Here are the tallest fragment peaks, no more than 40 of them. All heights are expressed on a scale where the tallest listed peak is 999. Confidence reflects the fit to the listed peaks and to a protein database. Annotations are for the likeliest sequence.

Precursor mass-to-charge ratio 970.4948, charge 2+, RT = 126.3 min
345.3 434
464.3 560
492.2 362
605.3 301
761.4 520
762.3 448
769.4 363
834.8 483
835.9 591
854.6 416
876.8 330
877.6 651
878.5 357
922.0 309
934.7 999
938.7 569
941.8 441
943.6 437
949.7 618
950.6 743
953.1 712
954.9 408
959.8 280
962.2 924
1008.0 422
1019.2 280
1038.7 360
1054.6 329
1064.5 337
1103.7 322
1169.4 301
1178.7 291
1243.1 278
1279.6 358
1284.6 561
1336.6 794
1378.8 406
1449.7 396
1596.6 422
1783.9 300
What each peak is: 345.3 b1; 492.2 b2; 605.3 b3; 464.3 a2; 877.6 y8 or b6
Peptide call: (tmt)-DFLGTNWSSSAAWLR
Reliability: 90%
Chemical formula: C86[13C]4H131N22[15N]O25
Monoisotopic mass: 1938.9791 Da
Explained intensity: 13%
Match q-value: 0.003
Protein match: Uridine diphosphate glucose pyrophosphatase NUDT22 (NUDT22, Q9BRQ3)
Taxon: Homo sapiens
Neutral mass: 1938.975 Da

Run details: The sample under study is from Homo sapiens. Proteolytic enzyme: trypsin. Fragment spectra were generated by CID and measured on Orbitrap Fusion Lumos. The fragment scans are low resolution (about ±0.5 m/z).